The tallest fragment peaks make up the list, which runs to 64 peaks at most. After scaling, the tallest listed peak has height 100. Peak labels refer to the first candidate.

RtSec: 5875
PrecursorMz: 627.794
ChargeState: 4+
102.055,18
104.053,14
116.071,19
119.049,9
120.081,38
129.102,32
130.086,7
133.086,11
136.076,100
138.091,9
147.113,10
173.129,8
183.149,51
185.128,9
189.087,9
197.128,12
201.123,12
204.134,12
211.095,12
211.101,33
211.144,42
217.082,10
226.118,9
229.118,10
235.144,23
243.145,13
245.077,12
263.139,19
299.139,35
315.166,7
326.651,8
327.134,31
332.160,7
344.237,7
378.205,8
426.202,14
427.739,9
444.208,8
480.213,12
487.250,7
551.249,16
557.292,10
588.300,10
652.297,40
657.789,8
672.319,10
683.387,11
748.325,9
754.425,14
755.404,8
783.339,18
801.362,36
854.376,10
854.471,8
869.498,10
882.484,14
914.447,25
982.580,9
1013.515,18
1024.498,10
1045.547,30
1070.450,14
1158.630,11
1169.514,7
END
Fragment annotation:
* 102.055 = immonium E
* 104.053 = immonium M
* 129.102 = y1-H2O
* 130.086 = y1-NH3
* 136.076 = immonium Y
* 147.113 = y1
* 204.134 = y2
* 226.118 = b2-H2O
* 315.166 = y3-H2O
* 326.651 = y6++
* 426.202 = b4-H2O
* 444.208 = b4
* 480.213 = y4
* 487.250 = y5-CH4SO
* 551.249 = y5
* 557.292 = b5
* 588.300 = y6-CH4SO
* 652.297 = y6
* 657.789 = y12-H2O++
* 672.319 = b6
* 748.325 = y13++
* 783.339 = y7
* 801.362 = b7
* 854.376 = y8
* 914.447 = b8
* 1013.515 = b9
* 1070.450 = y10
* 1169.514 = y11
Best candidate: KDEAIDEIVYYVSEAMTAM(+15.99)EGK (0.99)
Mods: oxidation on M19; Chemical formula: C108H170N24O40S2; Matched intensity: 46%; Bond coverage: 15 of 21; Residues the ladder does not order: K1-A4, S13-E14, M19-E20

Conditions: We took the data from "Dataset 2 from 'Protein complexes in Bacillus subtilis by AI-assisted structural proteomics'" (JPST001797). The sample originates from Bacillus subtilis subsp. subtilis str. 168. Experimental condition: strain: 168; material: cell debris (insoluble fraction); treatment: in-cell crosslinking with DSSO; fraction: SCX 5, SEC 7. enzyme=trypsin. The experiment used Q Exactive HF as its mass spectrometer.